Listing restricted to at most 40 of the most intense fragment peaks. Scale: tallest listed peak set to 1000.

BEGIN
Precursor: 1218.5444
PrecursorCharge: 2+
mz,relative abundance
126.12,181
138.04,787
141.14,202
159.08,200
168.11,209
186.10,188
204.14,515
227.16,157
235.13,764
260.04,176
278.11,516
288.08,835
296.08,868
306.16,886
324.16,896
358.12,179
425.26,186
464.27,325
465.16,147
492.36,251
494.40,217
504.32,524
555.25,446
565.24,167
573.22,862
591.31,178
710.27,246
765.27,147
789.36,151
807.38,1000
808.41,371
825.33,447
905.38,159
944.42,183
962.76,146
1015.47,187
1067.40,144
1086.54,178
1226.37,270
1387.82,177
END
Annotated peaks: 807.38: y7-H3PO4; 306.16: b3; 573.22: y5-H3PO4; 288.08: b3-H2O; 504.32: y4; 278.11: y2; 464.27: a4; 492.36: b4; 710.27: y6-H3PO4; 141.14: a2; 159.08: Imm-W; 1015.47: y9-H3PO4; 944.42: y8-H3PO4; 591.31: b11++; 1086.54: y10-H3PO4; 1387.82: y13-H3PO4; 565.24: a5; 905.38: y7
Top candidate: APHWTSASLTEAAAHPHS[Phospho]PEMK
Chance of being right: 35%
Alternatives: APHWTS[Phospho]ASLTEAAAHPHSPEMK (confidence 30%); APHWTSAS[Phospho]LTEAAAHPHSPEMK (confidence 15%); APHWTSASLT[Phospho]EAAAHPHSPEMK (confidence 15%)
Same sequence; the site is what is uncertain.
Protein match: Microtubule-associated protein 2 (Map2, P20357) | Protein's organism: Mus musculus

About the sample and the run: Sample organism: Mus musculus. Note that the instrument was Orbitrap Fusion Lumos. Expect fragment mass errors of up to 0.5 m/z.